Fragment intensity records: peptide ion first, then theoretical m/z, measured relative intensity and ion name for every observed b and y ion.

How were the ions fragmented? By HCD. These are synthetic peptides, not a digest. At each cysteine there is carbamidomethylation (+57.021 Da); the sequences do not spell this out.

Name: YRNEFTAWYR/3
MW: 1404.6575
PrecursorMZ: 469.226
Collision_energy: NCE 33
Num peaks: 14
175.119 78 y1
282.132 8 b4++
320.172 7 b2
338.182 42 y2
355.666 6 b5++
434.215 20 b3
524.262 99 y3
563.257 100 b4
595.299 82 y4
621.804 6 y9++
696.346 56 y5
710.326 33 b5
811.373 10 b6
882.410 5 b7

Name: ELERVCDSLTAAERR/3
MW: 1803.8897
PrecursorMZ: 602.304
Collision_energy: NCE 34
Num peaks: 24
166.114 19 y2++
175.119 16 y1
243.134 2 b2
266.154 1 y4++
301.672 2 y5++
331.220 3 y2
352.196 5 y6++
408.738 2 y7++
452.254 24 y8++
460.263 1 y3
509.767 2 y9++
528.278 3 b4
531.300 2 y4
589.783 9 y10++
602.287 100 b10++
627.346 1 b5
639.317 10 y11++
703.385 5 y6
787.377 2 b6
815.896 4 b14++
902.404 17 b7
989.436 9 b8
1102.520 3 b9
1474.684 3 b13

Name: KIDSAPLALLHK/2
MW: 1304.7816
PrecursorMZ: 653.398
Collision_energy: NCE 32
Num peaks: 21
147.113 25 y1
242.186 17 b2
284.172 63 y2
357.213 21 b3
397.256 25 y3
510.340 14 y4
515.282 25 b5
532.809 5 y10++
580.345 11 b11++
581.377 11 y5
589.351 16 y11++
694.461 6 y6
791.514 81 y7
796.456 11 b8
862.551 14 y8
909.540 21 b9
949.583 35 y9
1022.624 41 b10
1064.610 100 y10
1159.683 8 b11
1177.694 41 y11

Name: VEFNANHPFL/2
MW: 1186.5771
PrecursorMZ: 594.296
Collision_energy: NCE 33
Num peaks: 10
132.102 13 y1
229.118 100 b2
279.170 9 y2
376.223 34 y3
513.282 18 y4
627.325 15 y5
698.362 29 y6
812.405 36 y7
959.473 77 y8
1088.516 17 y9

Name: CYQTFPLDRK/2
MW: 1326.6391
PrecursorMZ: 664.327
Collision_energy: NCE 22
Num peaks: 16
147.113 3 y1
303.214 38 y2
324.101 24 b2
418.241 9 y3
452.160 31 b3
502.780 21 y8++
553.208 20 b4
584.311 14 y9++
591.274 5 b9++
628.378 100 y5
700.276 22 b5
775.446 33 y6
876.494 42 y7
910.413 5 b7
1004.552 37 y8
1025.440 14 b8

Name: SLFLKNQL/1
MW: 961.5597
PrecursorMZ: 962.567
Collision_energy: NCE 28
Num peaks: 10
201.123 14 b2
348.192 100 b3
374.203 7 y3
461.276 36 b4
502.298 48 y4
589.371 11 b5
615.382 22 y5
703.414 45 b6
762.451 20 y6
831.472 38 b7

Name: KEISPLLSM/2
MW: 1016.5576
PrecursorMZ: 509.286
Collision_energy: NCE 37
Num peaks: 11
150.058 98 y1
237.090 100 y2
258.145 9 b2
278.160 2 b5++
350.174 2 y3
371.229 17 b3
458.261 27 b4
555.314 18 b5
668.398 73 b6
781.482 25 b7
868.514 5 b8

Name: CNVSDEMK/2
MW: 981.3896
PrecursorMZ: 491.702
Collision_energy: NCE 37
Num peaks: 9
147.113 66 y1
275.081 74 b2
278.153 75 y2
374.149 12 b3
407.196 18 y3
522.223 36 y4
609.255 100 y5
708.323 43 y6
822.366 15 y7

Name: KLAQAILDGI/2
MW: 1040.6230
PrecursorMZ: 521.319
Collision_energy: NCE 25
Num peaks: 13
132.102 71 y1
189.123 79 y2
304.150 29 y3
313.223 10 b3
417.234 31 y4
441.282 15 b4
455.771 12 b9++
512.319 44 b5
601.356 8 y6
625.403 100 b6
738.487 58 b7
853.514 60 b8
910.536 60 b9

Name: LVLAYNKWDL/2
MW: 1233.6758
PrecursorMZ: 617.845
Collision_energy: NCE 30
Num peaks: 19
132.102 9 y1
213.160 100 b2
247.129 11 y2
326.244 26 b3
397.281 7 b4
419.708 3 y6++
433.208 3 y3
511.769 5 y8++
560.344 1 b5
561.303 16 y4
674.387 2 b6
675.346 17 y5
802.482 2 b7
838.409 36 y6
909.446 35 y7
988.561 8 b8
1022.531 44 y8
1103.588 6 b9
1121.599 4 y9

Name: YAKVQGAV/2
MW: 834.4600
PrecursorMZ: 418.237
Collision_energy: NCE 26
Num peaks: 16
118.086 100 y1
189.123 24 y2
235.108 34 b2
246.145 7 y3
295.668 3 b5++
324.179 13 b6++
359.698 20 b7++
363.203 7 b3
374.203 8 y4
462.271 12 b4
473.272 4 y5
590.330 24 b5
601.367 83 y6
647.351 51 b6
672.404 73 y7
718.388 74 b7